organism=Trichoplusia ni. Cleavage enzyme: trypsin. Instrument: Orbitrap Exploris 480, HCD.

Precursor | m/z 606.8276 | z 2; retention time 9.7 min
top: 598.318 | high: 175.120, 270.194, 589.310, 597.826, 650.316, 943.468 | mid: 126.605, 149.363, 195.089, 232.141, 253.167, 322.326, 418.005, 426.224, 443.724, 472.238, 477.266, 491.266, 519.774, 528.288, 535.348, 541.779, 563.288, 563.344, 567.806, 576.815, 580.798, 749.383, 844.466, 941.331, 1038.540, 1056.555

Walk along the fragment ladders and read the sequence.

The precursor sits at m/z 606.8276 with charge 2+, so the neutral mass is 1211.641 Da.

From a start of water plus a proton (19.018), the y ions read from the C-terminal end:
y1 175.120: +156.102 = R
y2 232.141: +57.021 = G
y4 426.224: +194.083 = a gap (could be G + H, in either order)
y5 563.288: +137.064 = H
y6 650.316: +87.028 = S
y7 749.383: +99.067 = V
y9 943.468: +194.085 = a gap (could be G + H, in either order)
From: last y ion; to: whole peptide (MH+); difference: 269.18 = a gap (could be L/I + R, in either order)

From the N-terminus, the b series, with one proton (1.007) as its origin:
b2 270.194: +269.187 = a gap (could be L/I + R, in either order)
b 563.344: +293.150 = a gap (could be H + R, in either order)
b 844.466: +281.122 = a stretch that the mass alone does not identify
b 1038.540: +194.074 = a gap (could be G + H, in either order)
Gap between the last b ion and the whole peptide (MH+, less water): 156.10 = R

Joining the ladders at b 844.466 and y 426.224: 57.03 = G
Joining the ladders at b 844.466 and y 232.141: 137.05 = H

Putting the steps together: <269.187><194.085>VSHGHGR. This is not a full sequence.

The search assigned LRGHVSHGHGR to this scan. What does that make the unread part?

LR accounts for the 269.187 gap (calc. 269.185).
GH accounts for the 194.085 gap (calc. 194.080).
Whole peptide: calculated 1211.638 Da, measured 1211.641.

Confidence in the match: confident
Interpreted peaks:
598.318,prec-NH3++
943.468,y9+
650.316,y6+
597.826,prec-H2O++
175.120,y1+
270.194,b2+
749.383,y7+
253.167,b2-NH3+
472.238,y9++
491.266,b9++
563.344,b5+
844.466,b8+
443.724,y8++
426.224,y4+
541.779,y10-NH3++
519.774,b10++
535.348,a5+
195.089,internal GH
1038.540,b10+
563.288,y5+
232.141,y2+